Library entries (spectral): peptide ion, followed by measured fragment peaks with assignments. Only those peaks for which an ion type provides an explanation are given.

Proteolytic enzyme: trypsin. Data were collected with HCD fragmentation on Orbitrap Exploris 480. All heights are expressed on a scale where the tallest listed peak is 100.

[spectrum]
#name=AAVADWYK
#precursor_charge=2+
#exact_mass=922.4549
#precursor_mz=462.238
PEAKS
	MZ 115.087, int 56, ion a2
	MZ 129.103, int 9, ion y1-H2O
	MZ 130.088, int 2, ion y1-NH3
	MZ 136.076, int 8, ion Imm-Y
	MZ 143.082, int 45, ion b2
	MZ 143.119, int 23, ion AV-CO internal
	MZ 147.114, int 6, ion y1
	MZ 159.093, int 12, ion Imm-W
	MZ 171.114, int 11, ion AV internal
	MZ 242.151, int 9, ion b3
	MZ 274.121, int 2, ion DW-CO internal
	MZ 286.141, int 6, ion VAD internal
	MZ 292.168, int 3, ion y2-H2O
	MZ 302.116, int 5, ion DW internal
	MZ 310.178, int 24, ion y2
	MZ 350.151, int 1, ion WY internal
	MZ 373.153, int 12, ion ADW internal
	MZ 391.200, int 5, ion y6 2+
	MZ 472.225, int 5, ion VADW internal
	MZ 496.258, int 20, ion y3
	MZ 536.220, int 4, ion ADWY internal
	MZ 611.286, int 30, ion y4
	MZ 664.313, int 1, ion y5-H2O
	MZ 682.324, int 100, ion y5
	MZ 781.392, int 61, ion y6
	MZ 852.429, int 15, ion y7
P(correct): 99%

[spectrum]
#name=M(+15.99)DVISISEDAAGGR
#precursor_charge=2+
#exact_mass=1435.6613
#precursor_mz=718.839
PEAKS
	MZ 158.093, int 2, ion y1-NH3
	MZ 173.130, int 9, ion IS-CO internal
	MZ 175.120, int 8, ion y1
	MZ 199.073, int 4, ion b2-CH4SO
	MZ 201.125, int 7, ion IS internal
	MZ 245.062, int 3, ion b2-H2O
	MZ 263.071, int 42, ion b2
	MZ 289.163, int 6, ion y3
	MZ 298.142, int 9, ion b3-CH4SO
	MZ 334.145, int 10, ion a3
	MZ 344.130, int 3, ion b3-H2O
	MZ 360.203, int 3, ion y4
	MZ 362.140, int 90, ion b3
	MZ 411.229, int 3, ion b4-CH4SO
	MZ 431.238, int 12, ion y5
	MZ 447.228, int 3, ion a4
	MZ 475.222, int 10, ion b4
	MZ 544.248, int 7, ion b5-H2O
	MZ 546.266, int 7, ion y6
	MZ 562.258, int 3, ion b5
	MZ 675.311, int 10, ion y7
	MZ 710.333, int 2, ion prec-NH3 2+
	MZ 762.342, int 52, ion y8
	MZ 875.427, int 24, ion y9
	MZ 944.454, int 4, ion y10-H2O
	MZ 962.459, int 100, ion y10
	MZ 1057.531, int 3, ion y11-H2O
	MZ 1075.544, int 65, ion y11
	MZ 1289.639, int 2, ion y13
P(correct): 99%

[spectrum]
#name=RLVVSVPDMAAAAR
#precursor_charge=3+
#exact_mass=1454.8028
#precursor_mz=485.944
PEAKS
	MZ 104.053, int 31, ion Imm-M
	MZ 157.110, int 6, ion y1-H2O
	MZ 158.093, int 6, ion y1-NH3
	MZ 175.120, int 40, ion y1
	MZ 269.180, int 6, ion b5-H2O 2+
	MZ 300.166, int 5, ion y3-NH3
	MZ 317.195, int 10, ion y3
	MZ 344.128, int 10, ion PDM internal
	MZ 369.261, int 8, ion b3
	MZ 388.232, int 52, ion y4
	MZ 401.699, int 65, ion y8 2+
	MZ 459.269, int 68, ion y5
	MZ 468.333, int 14, ion b4
	MZ 490.276, int 13, ion b9-H2O 2+
	MZ 537.353, int 61, ion b5-H2O
	MZ 555.364, int 80, ion b5
	MZ 590.311, int 75, ion y6
	MZ 626.439, int 100, ion a6
	MZ 654.437, int 97, ion b6
	MZ 705.339, int 76, ion y7
	MZ 784.386, int 8, ion y8-H2O
	MZ 802.392, int 94, ion y8
	MZ 866.515, int 43, ion b8
P(correct): 99%

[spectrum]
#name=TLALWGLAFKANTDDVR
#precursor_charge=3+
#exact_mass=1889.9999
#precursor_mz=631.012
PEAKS
	MZ 120.082, int 100, ion Imm-F
	MZ 159.093, int 25, ion Imm-W
	MZ 175.120, int 37, ion y1
	MZ 187.145, int 85, ion a2
	MZ 215.141, int 34, ion b2
	MZ 274.189, int 46, ion y2
	MZ 286.179, int 30, ion b3
	MZ 428.234, int 11, ion ALWG internal
	MZ 653.846, int 35, ion y12 2+
	MZ 746.885, int 42, ion y13 2+
	MZ 790.372, int 22, ion y7
	MZ 803.433, int 18, ion y14 2+
	MZ 838.952, int 28, ion y15 2+
	MZ 918.484, int 28, ion y8
	MZ 1065.539, int 26, ion y9
	MZ 1136.583, int 16, ion y10
P(correct): 99%